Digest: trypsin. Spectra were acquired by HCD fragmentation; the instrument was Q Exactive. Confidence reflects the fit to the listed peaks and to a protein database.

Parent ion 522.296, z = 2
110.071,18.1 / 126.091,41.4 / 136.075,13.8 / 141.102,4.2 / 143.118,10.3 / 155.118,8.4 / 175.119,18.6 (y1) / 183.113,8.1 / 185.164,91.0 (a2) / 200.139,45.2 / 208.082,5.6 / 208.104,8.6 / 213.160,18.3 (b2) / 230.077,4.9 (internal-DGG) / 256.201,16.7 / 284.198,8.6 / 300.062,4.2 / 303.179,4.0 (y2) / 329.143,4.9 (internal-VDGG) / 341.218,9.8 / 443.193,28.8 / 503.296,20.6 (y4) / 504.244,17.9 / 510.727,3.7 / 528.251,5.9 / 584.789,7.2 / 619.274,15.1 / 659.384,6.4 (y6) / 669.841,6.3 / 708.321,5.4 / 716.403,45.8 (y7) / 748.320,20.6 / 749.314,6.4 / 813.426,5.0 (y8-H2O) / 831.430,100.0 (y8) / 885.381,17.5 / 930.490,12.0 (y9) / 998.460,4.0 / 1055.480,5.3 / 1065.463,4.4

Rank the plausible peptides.
1. LVDGGVSIQR, probability 0.99

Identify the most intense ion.
Peak m/z 831.430 -> y8: the last 8 residues (DGGVSIQR), charge 1+.

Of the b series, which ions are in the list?
b2.

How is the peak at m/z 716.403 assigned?
For m/z 716.403, the assignment is y7: the last 7 residues (GGVSIQR), charge 1+.

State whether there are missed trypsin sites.
None.